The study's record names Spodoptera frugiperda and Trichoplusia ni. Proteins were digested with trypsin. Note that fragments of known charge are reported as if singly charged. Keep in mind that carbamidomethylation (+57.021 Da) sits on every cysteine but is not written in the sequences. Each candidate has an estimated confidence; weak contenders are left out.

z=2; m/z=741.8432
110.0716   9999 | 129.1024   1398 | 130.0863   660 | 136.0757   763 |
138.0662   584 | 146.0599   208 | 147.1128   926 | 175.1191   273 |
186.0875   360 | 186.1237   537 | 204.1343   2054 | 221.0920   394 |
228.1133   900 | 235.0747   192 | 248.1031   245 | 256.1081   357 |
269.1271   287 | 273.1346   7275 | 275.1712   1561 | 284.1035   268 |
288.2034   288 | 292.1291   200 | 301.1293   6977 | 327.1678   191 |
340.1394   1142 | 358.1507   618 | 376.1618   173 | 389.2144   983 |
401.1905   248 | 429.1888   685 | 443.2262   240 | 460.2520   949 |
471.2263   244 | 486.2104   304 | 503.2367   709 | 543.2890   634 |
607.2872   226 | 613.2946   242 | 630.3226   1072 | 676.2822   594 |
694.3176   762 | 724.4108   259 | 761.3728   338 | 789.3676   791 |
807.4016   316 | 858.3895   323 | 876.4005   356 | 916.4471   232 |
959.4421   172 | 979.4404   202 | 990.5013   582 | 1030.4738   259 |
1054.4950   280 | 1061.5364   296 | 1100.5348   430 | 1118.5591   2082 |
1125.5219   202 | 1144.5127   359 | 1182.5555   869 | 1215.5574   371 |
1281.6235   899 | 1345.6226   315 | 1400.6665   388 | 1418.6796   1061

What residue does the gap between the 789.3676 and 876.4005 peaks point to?
A gap of 87.0329 fits serine (S), residue mass 87.0320.

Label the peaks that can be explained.
- y1 +K, 147.1128
- y2 +G, 204.1343
- y3 +A, 275.1712
- y4 +N, 389.2144
- y5 +A, 460.2520
- y6 +M(+15.99), 607.2872
- y7 +S, 694.3176
- y8 +L, 807.4016
- y10 +GW(+3.99), 1054.4950
- y12 +GA, 1182.5555
- y13 +Y, 1345.6226
- b2 +HY, 301.1293
- b3 +G, 358.1507
- b4 +A, 429.1888
- b5 +G, 486.2104
- b6 +W(+3.99), 676.2822
- b7 +L, 789.3676
- b8 +S, 876.4005
- y1-H2O, 129.1024
- y1-NH3, 130.0863
- y2-H2O, 186.1237
- y5-NH3, 443.2262
- y6-CH4SO, 543.2890
- y7-CH4SO, 630.3226
- y10-CH4SO, 990.5013
- y11-CH4SO, 1061.5364
- y12-CH4SO, 1118.5591
- y13-CH4SO, 1281.6235
- b3-H2O, 340.1394
- b8-H2O, 858.3895
- b9-CH4SO, 959.4421
- b10-CH4SO, 1030.4738
- b11-CH4SO, 1144.5127
- b12-CH4SO, 1215.5574
- a2, 273.1346
- a4, 401.1905
- a7, 761.3728
- int(AN), 186.0875
- int(YG), 221.0920
- int(SM(+15.99)), 235.0747
- int(GW(+3.99)), 248.1031
- int(YGA), 292.1291
- int(GAGW(+3.99)), 376.1618
- immonium H, 110.0716
- immonium Y, 136.0757

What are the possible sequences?
1. HYGAGW(+3.99)LSM(+15.99)ANAGK - highly likely

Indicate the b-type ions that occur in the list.
b2, b3, b4, b5, b6, b7 and b8.